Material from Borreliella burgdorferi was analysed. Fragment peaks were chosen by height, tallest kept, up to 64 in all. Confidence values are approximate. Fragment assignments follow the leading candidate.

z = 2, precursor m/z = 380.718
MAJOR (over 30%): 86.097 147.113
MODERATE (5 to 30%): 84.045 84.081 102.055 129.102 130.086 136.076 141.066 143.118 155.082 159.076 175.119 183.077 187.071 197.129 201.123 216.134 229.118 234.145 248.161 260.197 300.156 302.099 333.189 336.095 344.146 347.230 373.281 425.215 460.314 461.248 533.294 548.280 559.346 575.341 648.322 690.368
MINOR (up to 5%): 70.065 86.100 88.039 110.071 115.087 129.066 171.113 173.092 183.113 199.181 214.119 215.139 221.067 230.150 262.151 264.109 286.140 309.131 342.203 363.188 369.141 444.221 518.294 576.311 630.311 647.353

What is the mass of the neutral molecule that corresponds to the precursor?
(m/z − 1.00728) × 2 = 759.421 Da.

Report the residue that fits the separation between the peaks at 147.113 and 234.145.
Peak-to-peak difference 87.032; matches serine (S), residue mass 87.032.

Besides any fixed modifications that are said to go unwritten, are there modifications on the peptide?
Modified: yes (acetylation on the N-terminus).

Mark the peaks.
mz,ion
147.11,y1
234.15,y2
347.23,y3
460.31,y4
187.07,b2
129.10,y1-H2O
130.09,y1-NH3
216.13,y2-H2O
102.06,a1
159.08,a2
84.08,Imm-K-NH3
86.10,Imm-L/I

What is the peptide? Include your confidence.
(+42.01)-SGNIISK
Estimated probability: 0.90

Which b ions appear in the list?
b2.